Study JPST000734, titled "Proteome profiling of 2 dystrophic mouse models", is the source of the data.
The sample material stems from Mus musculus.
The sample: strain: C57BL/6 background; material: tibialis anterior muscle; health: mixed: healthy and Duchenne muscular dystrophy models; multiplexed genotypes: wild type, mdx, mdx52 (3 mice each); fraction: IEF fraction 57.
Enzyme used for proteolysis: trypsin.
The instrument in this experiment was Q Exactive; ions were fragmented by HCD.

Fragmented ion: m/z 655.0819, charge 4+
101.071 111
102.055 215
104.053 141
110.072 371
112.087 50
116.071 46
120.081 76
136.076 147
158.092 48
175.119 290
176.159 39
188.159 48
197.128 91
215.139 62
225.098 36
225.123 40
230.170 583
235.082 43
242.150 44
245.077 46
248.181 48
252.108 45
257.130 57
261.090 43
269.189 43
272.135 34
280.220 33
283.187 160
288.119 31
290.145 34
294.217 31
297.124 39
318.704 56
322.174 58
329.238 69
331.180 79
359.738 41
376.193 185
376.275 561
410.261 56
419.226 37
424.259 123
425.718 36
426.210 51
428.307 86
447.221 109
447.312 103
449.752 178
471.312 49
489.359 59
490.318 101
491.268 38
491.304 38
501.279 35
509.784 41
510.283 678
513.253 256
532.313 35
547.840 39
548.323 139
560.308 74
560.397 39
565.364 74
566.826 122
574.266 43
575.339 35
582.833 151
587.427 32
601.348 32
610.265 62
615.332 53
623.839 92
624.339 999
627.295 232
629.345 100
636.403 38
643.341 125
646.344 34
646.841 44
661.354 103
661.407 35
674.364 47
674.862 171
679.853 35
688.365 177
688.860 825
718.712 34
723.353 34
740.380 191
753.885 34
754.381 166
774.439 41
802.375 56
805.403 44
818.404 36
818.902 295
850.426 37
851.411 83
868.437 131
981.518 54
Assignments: y1 +R at 175.119 | y3 +SN at 376.193 | y4 +H at 513.253 | y4^2+ at 257.130 | y5 +N at 627.295 | y6 +L at 740.380 | y7 +Q at 868.437 | y8 +I at 981.518 | y8^2+ at 491.268 | b1 +[TMT6plex]-K[TMT6plex] at 587.427 | b1^2+ at 294.217 | b2^2+ +M at 359.738 | b3^2+ +E at 424.259 | b5^2+ +GD at 510.283 | b6^2+ +L at 566.826 | b7^2+ +N[Deamidated] at 624.339 | b8^2+ +E at 688.860 | b9^2+ +M at 754.381 | b10^2+ +E at 818.902 | y1-17 at 158.092 | y2-17 at 272.135 | y5-17 at 610.265 | y6-17 at 723.353 | y7-18 at 850.426 | y7-17 at 851.411 | y7-18^2+ at 425.718 | y7-17^2+ at 426.210 | b5-18^2+ at 501.279 | b7-18^2+ at 615.332 | b8-18^2+ at 679.853 | int HS at 225.098 | int IQ at 242.150 | int N[Deamidated]E at 245.077 | int NH at 252.108 | int ME at 261.090 | immonium Q at 101.071 | immonium E at 102.055 | immonium M at 104.053 | immonium H at 110.072 | immonium R-17 at 112.087 | whole tag at 230.170
What it could be: {"[TMT6plex]-K[TMT6plex]MEGDLN[Deamidated]EMEIQLNHSNR": "firm, 98%"}
Modifications: a TMT 6/10/11-plex tag on the N-terminus, a TMT 6/10/11-plex tag on K1 and deamidation on N7
Monoisotopic mass: 2616.3042 Da
Share of listed intensity explained: 60%